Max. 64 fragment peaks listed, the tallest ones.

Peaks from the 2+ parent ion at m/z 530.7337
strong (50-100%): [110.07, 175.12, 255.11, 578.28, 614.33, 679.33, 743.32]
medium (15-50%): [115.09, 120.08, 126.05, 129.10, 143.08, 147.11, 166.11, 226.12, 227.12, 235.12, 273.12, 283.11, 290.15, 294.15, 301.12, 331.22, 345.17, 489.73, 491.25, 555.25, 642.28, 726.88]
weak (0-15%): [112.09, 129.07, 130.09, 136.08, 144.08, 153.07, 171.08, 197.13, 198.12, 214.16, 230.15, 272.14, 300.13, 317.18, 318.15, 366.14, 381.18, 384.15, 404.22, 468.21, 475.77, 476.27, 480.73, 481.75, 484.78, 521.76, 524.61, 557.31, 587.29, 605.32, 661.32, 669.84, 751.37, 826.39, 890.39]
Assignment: (+42.01)-QFTSSSSM(+15.99)K, probability 80%; alternatively another sequence or form, probability 20%
Neutral mass: 1059.453 Da
Fragment annotation: 120.08 [immonium F] | 129.10 [y1-H2O] | 130.09 [y1-NH3] | 143.08 [a1] | 147.11 [y1] | 171.08 [b1] | 230.15 [y2-CH4SO] | 290.15 [a2] | 294.15 [y2] | 300.13 [b2-H2O] | 301.12 [b2-NH3] | 317.18 [y3-CH4SO] | 318.15 [b2] | 381.18 [y3] | 404.22 [y4-CH4SO] | 468.21 [y4] | 491.25 [y5-CH4SO] | 555.25 [y5] | 578.28 [y6-CH4SO] | 642.28 [y6] | 679.33 [y7-CH4SO] | 743.32 [y7] | 826.39 [y8-CH4SO] | 890.39 [y8]

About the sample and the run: The material is from Homo sapiens. Conditions of this sample: material: integrin adhesion complexes from keratinocytes; time: 72 h culture; extract: DTBP-crosslinked integrin adhesion complex isolation, in-gel trypsin digestion. Peptides were generated by digestion with trypsin. Measurements were performed with Q Exactive HF as the instrument.